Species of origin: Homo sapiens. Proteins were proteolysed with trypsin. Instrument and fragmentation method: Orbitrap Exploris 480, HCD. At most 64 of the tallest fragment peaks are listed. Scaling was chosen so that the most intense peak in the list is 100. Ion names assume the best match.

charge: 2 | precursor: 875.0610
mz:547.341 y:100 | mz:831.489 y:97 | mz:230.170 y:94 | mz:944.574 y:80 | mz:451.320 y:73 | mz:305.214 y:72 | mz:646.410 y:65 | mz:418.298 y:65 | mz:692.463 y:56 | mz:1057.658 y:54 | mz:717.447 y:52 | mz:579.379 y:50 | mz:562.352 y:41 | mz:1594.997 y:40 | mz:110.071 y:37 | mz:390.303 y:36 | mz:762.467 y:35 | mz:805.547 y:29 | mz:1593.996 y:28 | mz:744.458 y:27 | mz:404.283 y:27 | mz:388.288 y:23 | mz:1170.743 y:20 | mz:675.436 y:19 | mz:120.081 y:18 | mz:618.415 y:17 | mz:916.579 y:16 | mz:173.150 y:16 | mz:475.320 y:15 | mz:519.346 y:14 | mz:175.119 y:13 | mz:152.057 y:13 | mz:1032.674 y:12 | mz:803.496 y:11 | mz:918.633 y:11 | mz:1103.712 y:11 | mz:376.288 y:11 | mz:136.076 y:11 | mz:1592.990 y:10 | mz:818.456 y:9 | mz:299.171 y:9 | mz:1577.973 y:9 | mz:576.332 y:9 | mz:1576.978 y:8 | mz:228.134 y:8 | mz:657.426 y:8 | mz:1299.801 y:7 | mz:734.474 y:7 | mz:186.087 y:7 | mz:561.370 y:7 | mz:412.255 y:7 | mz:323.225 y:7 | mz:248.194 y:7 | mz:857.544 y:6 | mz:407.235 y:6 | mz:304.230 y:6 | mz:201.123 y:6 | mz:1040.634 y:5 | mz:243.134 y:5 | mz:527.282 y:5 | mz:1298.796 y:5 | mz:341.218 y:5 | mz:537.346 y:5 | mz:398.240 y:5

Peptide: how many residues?
Its length is 10 residues.

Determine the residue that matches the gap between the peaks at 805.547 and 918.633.
A difference of 113.086 is observed; it matches leucine or isoleucine (L/I), residue mass 113.084.

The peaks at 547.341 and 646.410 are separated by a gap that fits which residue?
The distance between the peaks is 99.069, which fits the residue mass of valine (V), 99.068.

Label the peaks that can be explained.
[(451.320, "y1 +K(tmtpro)"), (579.379, "y2 +Q"), (692.463, "y3 +L"), (805.547, "y4 +L"), (918.633, "y5 +L"), (1032.674, "y6 +N"), (1103.712, "y7 +A"), (418.298, "b1 +(tmtpro)-L"), (547.341, "b2 +E"), (646.410, "b3 +V"), (717.447, "b4 +A"), (831.489, "b5 +N"), (944.574, "b6 +L"), (1057.658, "b7 +L"), (1170.743, "b8 +L"), (1298.796, "b9 +Q"), (561.370, "y2-H2O"), (562.352, "y2-NH3"), (675.436, "y3-NH3"), (1040.634, "b7-NH3"), (390.303, "a1"), (519.346, "a2"), (618.415, "a3"), (803.496, "a5"), (916.579, "a6"), (186.087, "int AN"), (228.134, "int NL"), (299.171, "int ANL"), (341.218, "int NLL"), (398.240, "int VANL"), (412.255, "int ANLL"), (305.214, "whole tag"), (1299.801, "b9 M+1")]

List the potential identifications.
1. (tmtpro)-LEVANLLLQK(tmtpro) 99%

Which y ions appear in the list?
y1, y2, y3, y4, y5, y6 and y7.